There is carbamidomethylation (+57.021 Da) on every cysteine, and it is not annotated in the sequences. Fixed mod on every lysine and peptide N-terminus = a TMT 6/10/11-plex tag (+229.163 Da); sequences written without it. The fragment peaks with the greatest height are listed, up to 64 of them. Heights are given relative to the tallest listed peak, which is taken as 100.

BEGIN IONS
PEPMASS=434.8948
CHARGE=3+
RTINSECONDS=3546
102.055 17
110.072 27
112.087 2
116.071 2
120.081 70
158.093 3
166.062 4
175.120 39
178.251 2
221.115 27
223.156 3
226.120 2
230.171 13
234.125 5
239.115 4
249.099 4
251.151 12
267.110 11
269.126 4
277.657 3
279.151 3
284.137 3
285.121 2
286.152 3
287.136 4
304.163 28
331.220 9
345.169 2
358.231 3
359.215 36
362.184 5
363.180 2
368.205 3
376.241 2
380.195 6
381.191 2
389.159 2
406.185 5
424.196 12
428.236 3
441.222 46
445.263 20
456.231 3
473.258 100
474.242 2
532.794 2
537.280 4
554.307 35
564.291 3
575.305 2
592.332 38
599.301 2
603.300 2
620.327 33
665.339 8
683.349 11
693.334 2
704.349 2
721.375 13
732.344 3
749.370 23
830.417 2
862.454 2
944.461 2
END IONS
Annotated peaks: 102.06 -> Imm-E, 110.07 -> Imm-H, 112.09 -> Imm-R-NH3, 120.08 -> Imm-F, 158.09 -> y1-NH3, 175.12 -> y1, 221.12 -> y3++, 223.16 -> internal LH-CO, 230.17 -> cleaved tag, 239.12 -> internal HE-CO, 249.10 -> internal HE-H2O, 251.15 -> internal LH, 267.11 -> internal HE, 277.66 -> y4++, 286.15 -> y2-H2O, 287.14 -> y2-NH3, 304.16 -> y2, 331.22 -> a1, 359.22 -> b1, 362.18 -> internal ELH-H2O, 380.20 -> internal ELH, 424.20 -> y3-NH3, 441.22 -> y3, 445.26 -> a2, 456.23 -> b2-NH3, 473.26 -> b2, 537.28 -> y4-NH3, 554.31 -> y4, 592.33 -> a3, 603.30 -> b3-NH3, 620.33 -> b3, 665.34 -> y5-H2O, 683.35 -> y5, 721.38 -> a4, 732.34 -> b4-NH3, 749.37 -> b4, 830.42 -> y6, 862.45 -> b5, 944.46 -> y7
Candidate sequences:
- ENFELHER (0.99)
Precursor error: +4.5 ppm; Intensity explained: 91%; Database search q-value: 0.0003; From protein: Chromosome segregation ATPase-like protein (Dhaf_0670, B8FVU9); Protein positions: 222-229; Organism: Desulfitobacterium hafniense; Residues the ladder does not order: none

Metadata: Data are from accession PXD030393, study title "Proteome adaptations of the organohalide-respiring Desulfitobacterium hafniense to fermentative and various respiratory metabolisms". Sample: Desulfitobacterium hafniense DCB-2. Experimental condition: strain: DCB-2; material: cells; extract: OFF-Gel peptide fraction; fraction: 03. Proteins were subjected to digestion with trypsin. Data were collected with HCD fragmentation on Orbitrap Fusion Lumos.